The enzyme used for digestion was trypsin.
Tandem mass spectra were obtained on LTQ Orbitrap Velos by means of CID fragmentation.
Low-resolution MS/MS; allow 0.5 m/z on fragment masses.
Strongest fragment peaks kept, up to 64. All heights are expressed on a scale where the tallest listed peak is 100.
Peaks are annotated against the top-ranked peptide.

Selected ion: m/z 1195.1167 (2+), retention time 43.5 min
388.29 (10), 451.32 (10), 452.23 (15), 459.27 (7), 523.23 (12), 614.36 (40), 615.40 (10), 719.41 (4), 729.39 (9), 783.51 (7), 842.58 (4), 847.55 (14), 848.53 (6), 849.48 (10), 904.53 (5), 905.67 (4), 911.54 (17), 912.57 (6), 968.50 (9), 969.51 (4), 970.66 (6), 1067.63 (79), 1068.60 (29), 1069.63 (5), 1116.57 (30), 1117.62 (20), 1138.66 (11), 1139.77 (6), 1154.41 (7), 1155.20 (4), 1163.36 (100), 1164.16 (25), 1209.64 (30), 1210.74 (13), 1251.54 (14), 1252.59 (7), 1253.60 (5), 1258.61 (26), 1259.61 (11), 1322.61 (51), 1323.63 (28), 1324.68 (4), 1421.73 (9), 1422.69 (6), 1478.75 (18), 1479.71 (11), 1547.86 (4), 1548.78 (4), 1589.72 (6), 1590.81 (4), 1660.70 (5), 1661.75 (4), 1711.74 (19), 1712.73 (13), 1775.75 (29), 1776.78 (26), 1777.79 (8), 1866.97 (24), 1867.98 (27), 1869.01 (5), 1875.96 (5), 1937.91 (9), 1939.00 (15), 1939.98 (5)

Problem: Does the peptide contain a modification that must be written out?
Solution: Yes, the peptide is modified: an iTRAQ 8-plex tag on the N-terminus, oxidation on M1 and an iTRAQ 8-plex tag on K17.

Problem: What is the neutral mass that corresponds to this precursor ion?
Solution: Applying (m/z − 1.00728) × 2 yields 2388.219 Da.

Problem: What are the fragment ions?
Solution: 451.32 = y1 +K(+304.21), 614.36 = y2 +Y, 729.39 = y3 +D, 842.58 = y4 +L, 970.66 = y6 +GA, 1067.63 = y7 +P, 1138.66 = y8 +A, 1209.64 = y9 +A, 1421.73 = y11 +PD, 1478.75 = y12 +G, 1866.97 = y15 +PYQ, 1937.91 = y16 +A, 452.23 = b1 +(+304.21)-M(+15.99), 523.23 = b2 +A, 783.51 = b4 +PY, 911.54 = b5 +Q, 968.50 = b6 +G, 1251.54 = b9 +PDA, 1322.61 = b10 +A, 1547.86 = b13 +PGA, 1660.70 = b14 +L, 1775.75 = b15 +D, 1939.00 = b16 +Y, 1589.72 = y13-NH3, 615.40 = y2 13C, 912.57 = b5 13C, 1068.60 = y7 13C, 1139.77 = y8 13C, 1210.74 = y9 13C, 1252.59 = b9 13C, 1323.63 = b10 13C, 1422.69 = y11 13C, 1479.71 = y12 13C, 1548.78 = b13 13C, 1590.81 = y13-NH3 13C, 1661.75 = b14 13C, 1776.78 = b15 13C, 1867.98 = y15 13C, 1939.98 = b16 13C

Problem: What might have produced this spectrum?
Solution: (+304.21)-M(+15.99)APYQGPDAAPGALDYK(+304.21)
Posterior probability: 0.99
Alternative assignments: n/a

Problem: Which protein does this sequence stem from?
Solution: Alpha-actinin-4 (Actn4, Q9QXQ0, Rattus norvegicus), residues 883 to 899; the same sequence is also encoded elsewhere (other genes: 2).

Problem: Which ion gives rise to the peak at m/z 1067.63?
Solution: The peak at m/z 1067.63 is assigned to y7, which represents the last 7 residues (PGALDYK), charge 1+.

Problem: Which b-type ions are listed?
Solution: b1, b2, b4, b5, b6, b9, b10, b13, b14, b15 and b16.